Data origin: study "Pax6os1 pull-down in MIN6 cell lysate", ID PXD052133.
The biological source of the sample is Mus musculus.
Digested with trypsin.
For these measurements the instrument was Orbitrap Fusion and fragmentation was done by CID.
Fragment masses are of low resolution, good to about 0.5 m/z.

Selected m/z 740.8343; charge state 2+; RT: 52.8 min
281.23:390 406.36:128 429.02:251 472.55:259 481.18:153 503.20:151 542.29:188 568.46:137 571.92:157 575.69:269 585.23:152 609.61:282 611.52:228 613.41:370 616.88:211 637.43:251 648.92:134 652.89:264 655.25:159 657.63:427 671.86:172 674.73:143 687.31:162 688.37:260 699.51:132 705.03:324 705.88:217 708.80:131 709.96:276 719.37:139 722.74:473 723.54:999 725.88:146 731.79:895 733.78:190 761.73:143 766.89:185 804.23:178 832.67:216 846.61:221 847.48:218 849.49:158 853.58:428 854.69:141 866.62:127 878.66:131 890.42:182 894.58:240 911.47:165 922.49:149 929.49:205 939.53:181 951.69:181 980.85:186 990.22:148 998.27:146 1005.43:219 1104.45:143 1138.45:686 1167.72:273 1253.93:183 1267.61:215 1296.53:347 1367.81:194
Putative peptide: NVETM[+15.9949]NYADIER[+10.0083] (secure, 99%)
Modifications: oxidation on M5 and a heavy SILAC label on R12; Chemical formula: C54[13C]6H95N13[15N]4O24S; Calculated monoisotopic mass: 1479.6539 Da; Mass error: +0.1 ppm; Matched intensity: 23%; Backbone bonds with an ion: 7 of 11; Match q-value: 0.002; Organism: Mus musculus
Fragment assignments: 542.29: y4, 613.41: y5, 890.42: y7, 1138.45: y9, 1267.61: y10, 705.03: b6, 939.53: b8, 1296.53: b11, 687.31: b6-H2O, 731.79: precursor-H2O++